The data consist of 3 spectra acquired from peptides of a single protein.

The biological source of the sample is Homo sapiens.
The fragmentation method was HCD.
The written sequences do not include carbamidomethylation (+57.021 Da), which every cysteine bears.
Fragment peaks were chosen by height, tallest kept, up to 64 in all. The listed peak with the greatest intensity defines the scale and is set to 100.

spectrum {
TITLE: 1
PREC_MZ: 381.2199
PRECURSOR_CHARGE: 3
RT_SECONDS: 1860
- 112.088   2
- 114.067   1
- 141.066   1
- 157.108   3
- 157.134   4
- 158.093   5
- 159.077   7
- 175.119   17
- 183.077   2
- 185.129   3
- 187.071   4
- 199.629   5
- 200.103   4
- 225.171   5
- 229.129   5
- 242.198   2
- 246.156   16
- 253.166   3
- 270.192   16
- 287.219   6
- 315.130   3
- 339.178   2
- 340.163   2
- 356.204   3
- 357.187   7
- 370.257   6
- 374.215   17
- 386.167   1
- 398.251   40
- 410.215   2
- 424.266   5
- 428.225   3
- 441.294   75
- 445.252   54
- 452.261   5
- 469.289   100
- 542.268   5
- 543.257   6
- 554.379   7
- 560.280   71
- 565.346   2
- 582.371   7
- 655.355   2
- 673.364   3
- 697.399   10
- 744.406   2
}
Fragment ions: 175.12 y1 +R; 246.16 y2 +A; 374.22 y3 +Q; 445.25 y4 +A; 560.28 y5 +D; 673.36 y6 +L; 744.41 y7 +A; 270.19 b2 +RL; 398.25 b3 +Q; 199.63 b3++; 469.29 b4 +A; 582.37 b5 +L; 697.40 b6 +D; 157.11 y1-H2O; 158.09 y1-NH3; 229.13 y2-NH3; 356.20 y3-H2O; 357.19 y3-NH3; 428.23 y4-NH3; 542.27 y5-H2O; 543.26 y5-NH3; 655.36 y6-H2O; 253.17 b2-NH3; 452.26 b4-NH3; 565.35 b5-NH3; 242.20 a2; 370.26 a3; 441.29 a4; 554.38 a5; 157.13 internal-AL-CO; 159.08 internal-DA-CO; 185.13 internal-AL; 187.07 internal-DA; 200.10 internal-QA; 315.13 internal-DAQ; 386.17 internal-DAQA; 112.09 R-NH3 immonium
Best match: RLQALDAQAR (confidence 0.99)

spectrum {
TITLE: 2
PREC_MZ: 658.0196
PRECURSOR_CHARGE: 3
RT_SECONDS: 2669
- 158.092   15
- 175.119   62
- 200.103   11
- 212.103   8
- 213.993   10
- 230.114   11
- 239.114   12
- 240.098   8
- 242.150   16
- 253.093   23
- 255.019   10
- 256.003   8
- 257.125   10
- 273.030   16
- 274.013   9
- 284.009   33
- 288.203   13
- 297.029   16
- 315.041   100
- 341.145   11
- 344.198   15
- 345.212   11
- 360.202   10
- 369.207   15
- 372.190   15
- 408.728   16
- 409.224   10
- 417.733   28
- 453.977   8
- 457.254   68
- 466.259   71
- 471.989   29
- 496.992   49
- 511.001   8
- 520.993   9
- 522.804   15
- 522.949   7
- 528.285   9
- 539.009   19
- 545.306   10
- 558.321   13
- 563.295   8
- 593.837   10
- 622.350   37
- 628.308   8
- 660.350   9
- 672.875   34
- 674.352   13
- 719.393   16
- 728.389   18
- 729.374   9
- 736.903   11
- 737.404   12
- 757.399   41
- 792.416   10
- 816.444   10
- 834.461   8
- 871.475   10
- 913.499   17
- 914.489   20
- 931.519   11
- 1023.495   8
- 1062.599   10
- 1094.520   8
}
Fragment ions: 175.12 y1 +R; 737.40 y6; 369.21 y6++; 834.46 y7 +P; 417.73 y7++; 931.52 y8 +P; 466.26 y8++; 522.80 y9++ +L; 558.32 y10++ +A; 593.84 y11++ +A; 622.35 y12++ +G; 672.88 y13++ +T; 736.90 y14++ +Q; 372.19 b3 +(pyro)-QFI; 628.31 b5 +QQ; 158.09 y1-NH3; 719.39 y6-H2O; 360.20 y6-H2O++; 816.44 y7-H2O; 408.73 y7-H2O++; 409.22 y7-NH3++; 913.50 y8-H2O; 914.49 y8-NH3; 457.25 y8-H2O++; 728.39 y14-NH3++; 792.42 y15-NH3++; 344.20 a3; 200.10 internal-GAA; 212.10 internal-QT-H2O; 230.11 internal-QT; 242.15 internal-IQ; 257.13 internal-QQ; 563.30 internal-PPRPD; 660.35 internal-PPPRPD
Best match: (pyro)-QFIQQTGAALPPPPRPDR (confidence 0.99)

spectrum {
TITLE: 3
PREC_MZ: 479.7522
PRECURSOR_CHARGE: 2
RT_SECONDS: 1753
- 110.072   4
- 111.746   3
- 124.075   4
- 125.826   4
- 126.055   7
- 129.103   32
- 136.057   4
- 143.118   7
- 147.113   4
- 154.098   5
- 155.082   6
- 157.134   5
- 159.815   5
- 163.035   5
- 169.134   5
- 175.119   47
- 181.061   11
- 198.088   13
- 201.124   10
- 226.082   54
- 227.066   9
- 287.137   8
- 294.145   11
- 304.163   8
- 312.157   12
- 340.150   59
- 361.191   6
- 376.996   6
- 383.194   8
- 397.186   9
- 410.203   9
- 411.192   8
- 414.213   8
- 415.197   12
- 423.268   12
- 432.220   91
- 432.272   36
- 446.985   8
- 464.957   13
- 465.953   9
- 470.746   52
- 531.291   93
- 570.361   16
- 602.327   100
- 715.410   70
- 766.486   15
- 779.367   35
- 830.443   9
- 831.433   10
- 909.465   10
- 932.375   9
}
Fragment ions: 175.12 y1 +R; 304.16 y2 +E; 432.22 y3 +Q; 531.29 y4 +V; 602.33 y5 +A; 715.41 y6 +L; 830.44 y7 +D; 287.14 y2-NH3; 414.21 y3-H2O; 415.20 y3-NH3; 226.08 b2-H2O; 227.07 b2-NH3; 340.15 b3-NH3; 410.20 b4-H2O; 411.19 b4-NH3; 470.75 prec-H2O++
Best match: QDLAVQER (confidence 0.99)

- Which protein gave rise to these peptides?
  Ras association domain-containing protein 7 (RASSF7, Q02833).

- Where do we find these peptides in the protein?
  RLQALDAQAR (206-215), QDLAVQER (243-250), QFIQQTGAALPPPPRPDR (294-311).

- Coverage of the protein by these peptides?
  They account for 36 of the protein's 373 residues (10%).